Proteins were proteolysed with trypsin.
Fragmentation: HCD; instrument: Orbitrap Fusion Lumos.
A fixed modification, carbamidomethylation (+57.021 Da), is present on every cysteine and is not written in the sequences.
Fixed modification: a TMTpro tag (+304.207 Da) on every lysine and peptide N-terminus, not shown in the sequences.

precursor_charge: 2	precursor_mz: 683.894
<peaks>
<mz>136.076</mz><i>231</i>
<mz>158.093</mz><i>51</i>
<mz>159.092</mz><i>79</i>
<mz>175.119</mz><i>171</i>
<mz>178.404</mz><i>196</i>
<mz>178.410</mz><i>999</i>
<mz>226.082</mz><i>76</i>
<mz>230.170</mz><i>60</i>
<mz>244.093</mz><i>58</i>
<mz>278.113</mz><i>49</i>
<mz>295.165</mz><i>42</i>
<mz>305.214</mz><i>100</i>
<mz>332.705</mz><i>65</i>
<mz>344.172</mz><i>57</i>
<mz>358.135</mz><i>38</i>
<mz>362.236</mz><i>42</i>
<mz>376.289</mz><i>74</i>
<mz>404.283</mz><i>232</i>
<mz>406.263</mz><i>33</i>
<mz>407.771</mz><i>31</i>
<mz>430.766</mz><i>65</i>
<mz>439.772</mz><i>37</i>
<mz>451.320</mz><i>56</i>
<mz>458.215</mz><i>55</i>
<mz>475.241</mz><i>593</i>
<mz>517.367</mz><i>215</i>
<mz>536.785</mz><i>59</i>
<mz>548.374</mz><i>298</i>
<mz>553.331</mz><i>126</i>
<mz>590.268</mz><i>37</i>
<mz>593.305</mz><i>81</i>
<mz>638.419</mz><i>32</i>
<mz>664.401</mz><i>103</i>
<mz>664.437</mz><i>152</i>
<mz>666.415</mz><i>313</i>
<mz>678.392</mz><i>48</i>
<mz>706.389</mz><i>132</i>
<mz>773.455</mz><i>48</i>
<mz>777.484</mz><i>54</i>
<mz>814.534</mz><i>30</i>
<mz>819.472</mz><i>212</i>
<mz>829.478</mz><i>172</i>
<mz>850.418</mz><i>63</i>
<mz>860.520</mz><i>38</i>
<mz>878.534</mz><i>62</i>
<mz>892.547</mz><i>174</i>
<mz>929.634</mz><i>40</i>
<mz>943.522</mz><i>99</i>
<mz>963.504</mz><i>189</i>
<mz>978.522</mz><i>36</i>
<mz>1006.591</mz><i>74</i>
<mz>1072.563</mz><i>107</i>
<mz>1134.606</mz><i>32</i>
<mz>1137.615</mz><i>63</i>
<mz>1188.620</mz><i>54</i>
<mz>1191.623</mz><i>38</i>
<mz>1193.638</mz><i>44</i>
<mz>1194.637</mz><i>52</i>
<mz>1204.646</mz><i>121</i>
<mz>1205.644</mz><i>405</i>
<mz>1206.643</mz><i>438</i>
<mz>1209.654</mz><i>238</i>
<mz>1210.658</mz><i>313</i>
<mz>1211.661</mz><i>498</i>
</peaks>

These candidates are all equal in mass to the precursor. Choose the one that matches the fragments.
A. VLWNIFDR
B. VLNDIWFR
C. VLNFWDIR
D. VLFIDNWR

Pick D, VLFIDNWR. Ion matches (b and y): 5 for A, 5 for B, 5 for C and 10 for D.

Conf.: 99%
Fragment annotation: 175.119 (y1+) | 475.241 (y3+) | 590.268 (y4+) | 850.418 (y6+) | 963.504 (y7+) | 404.283 (b1+) | 517.367 (b2+) | 664.437 (b3+) | 892.547 (b5+) | 1006.591 (b6+) | 158.093 (y1-NH3+) | 344.172 (y2-NH3+) | 458.215 (y3-NH3+) | 376.289 (a1+) | 159.092 (imm(W)) | 305.214 (cleaved tag)